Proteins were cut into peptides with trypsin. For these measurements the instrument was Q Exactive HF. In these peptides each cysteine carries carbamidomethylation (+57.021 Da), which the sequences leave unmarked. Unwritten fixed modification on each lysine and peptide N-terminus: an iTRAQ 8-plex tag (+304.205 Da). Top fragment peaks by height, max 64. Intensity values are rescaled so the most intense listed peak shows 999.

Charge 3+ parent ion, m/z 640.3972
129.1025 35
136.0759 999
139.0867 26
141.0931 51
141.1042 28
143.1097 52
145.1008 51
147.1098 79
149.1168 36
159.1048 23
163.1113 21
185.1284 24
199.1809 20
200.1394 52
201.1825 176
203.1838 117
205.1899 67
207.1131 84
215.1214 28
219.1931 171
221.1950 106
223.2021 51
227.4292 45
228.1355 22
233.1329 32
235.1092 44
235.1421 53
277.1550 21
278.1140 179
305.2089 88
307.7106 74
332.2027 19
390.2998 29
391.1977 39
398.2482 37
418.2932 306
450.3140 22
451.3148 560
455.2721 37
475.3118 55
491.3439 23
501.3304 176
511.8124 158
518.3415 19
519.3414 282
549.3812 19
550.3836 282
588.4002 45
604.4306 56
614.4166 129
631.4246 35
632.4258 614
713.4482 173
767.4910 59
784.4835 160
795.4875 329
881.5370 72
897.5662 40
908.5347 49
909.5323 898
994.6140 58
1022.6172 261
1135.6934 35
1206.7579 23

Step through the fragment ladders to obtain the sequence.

Precursor (3+) at m/z 640.3972: neutral mass 1918.170 Da.

y ladder from the C-terminus, baseline water + proton = 19.018:
y1 451.3148: +432.2970 = K(+304.21)
y2 550.3836: +99.0688 = V
y3 713.4482: +163.0646 = Y
y4 784.4835: +71.0353 = A
y5 897.5662: +113.0827 = L/I
Step from the final y ion to the whole peptide (MH+): 1021.61 = a gap (residues unknown)

b ions: N-terminus first, starting mass one proton (1.007):
b1 418.2932: +417.2859 = L/I with the terminal +304.21
b2 519.3414: +101.0482 = T
b3 632.4258: +113.0844 = L/I
b4 795.4875: +163.0617 = Y
b5 909.5323: +114.0448 = N
b6 1022.6172: +113.0849 = L/I
b7 1135.6934: +113.0762 = L/I

The spectrum is assigned to LTLYNLLAYVK, calculated mass 1918.175 Da. The ladders do not distinguish L from I.

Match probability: 99%
Annotated peaks: y1 at 451.3148, y2 at 550.3836, y3 at 713.4482, y4 at 784.4835, y5 at 897.5662, b1 at 418.2932, b2 at 519.3414, b3 at 632.4258, b4 at 795.4875, b5 at 909.5323, b6 at 1022.6172, b7 at 1135.6934, b2-H2O at 501.3304, b3-H2O at 614.4166, a1 at 390.2998, a2 at 491.3439, a3 at 604.4306, a4 at 767.4910, a5 at 881.5370, a6 at 994.6140, int. LA at 185.1284, int. LY at 277.1550, int. YN at 278.1140, int. LYN at 391.1977, Imm-Y at 136.0759, whole tag at 305.2089